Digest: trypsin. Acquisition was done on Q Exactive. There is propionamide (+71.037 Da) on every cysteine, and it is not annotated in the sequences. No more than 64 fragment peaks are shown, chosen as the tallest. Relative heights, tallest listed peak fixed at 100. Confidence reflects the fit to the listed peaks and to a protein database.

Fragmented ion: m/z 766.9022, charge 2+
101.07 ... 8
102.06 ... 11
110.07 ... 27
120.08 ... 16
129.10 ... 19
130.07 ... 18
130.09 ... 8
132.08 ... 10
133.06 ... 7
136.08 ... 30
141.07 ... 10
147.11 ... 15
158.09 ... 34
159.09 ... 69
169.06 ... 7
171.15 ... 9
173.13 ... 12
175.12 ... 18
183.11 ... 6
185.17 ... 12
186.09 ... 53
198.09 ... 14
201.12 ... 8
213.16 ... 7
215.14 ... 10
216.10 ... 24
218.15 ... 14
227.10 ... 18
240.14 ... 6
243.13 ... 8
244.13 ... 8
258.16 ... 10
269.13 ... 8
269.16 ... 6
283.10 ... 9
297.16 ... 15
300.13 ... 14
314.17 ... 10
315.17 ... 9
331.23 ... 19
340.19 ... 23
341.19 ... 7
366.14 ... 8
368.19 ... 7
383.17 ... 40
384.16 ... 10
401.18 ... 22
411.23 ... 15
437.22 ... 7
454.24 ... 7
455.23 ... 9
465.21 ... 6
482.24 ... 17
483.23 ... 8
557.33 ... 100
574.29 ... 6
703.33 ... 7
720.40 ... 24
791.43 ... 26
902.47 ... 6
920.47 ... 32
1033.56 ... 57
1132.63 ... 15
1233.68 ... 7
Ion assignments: y1 (147.11), y2 (218.15), y3 (331.23), y5 (557.33), y6 (720.40), y7 (791.43), y8 (920.47), y9 (1033.56), y10 (1132.63), y11 (1233.68), b2 (186.09), b3 (300.13), b4 (401.18), y1-H2O (129.10), y1-NH3 (130.09), y2-NH3 (201.12), y8-H2O (902.47), b2-NH3 (169.06), b3-NH3 (283.10), b4-H2O (383.17), b5-H2O (482.24), a2 (158.09), internal VL-CO (185.17), internal NT-H2O (198.09), internal VL (213.16), internal LE-CO (215.14), internal NT (216.10), internal PE (227.10), internal LE (243.13), internal NTV-H2O (297.16), internal LEA (314.17), internal NTV (315.17), internal PEL (340.19), internal PELA (411.23), imm. E (102.06), imm. Y (136.08)
Candidate peptides: {"NANTVLEAYPELAK": "99%"}
Modified residues: none
Formula: C68H109N17O23
Error: +1.1 ppm
Bond coverage: 11 of 13
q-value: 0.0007
Precursor neutral mass: 1531.790 Da
Residues whose order the peaks leave open: N1-A2, P10-E11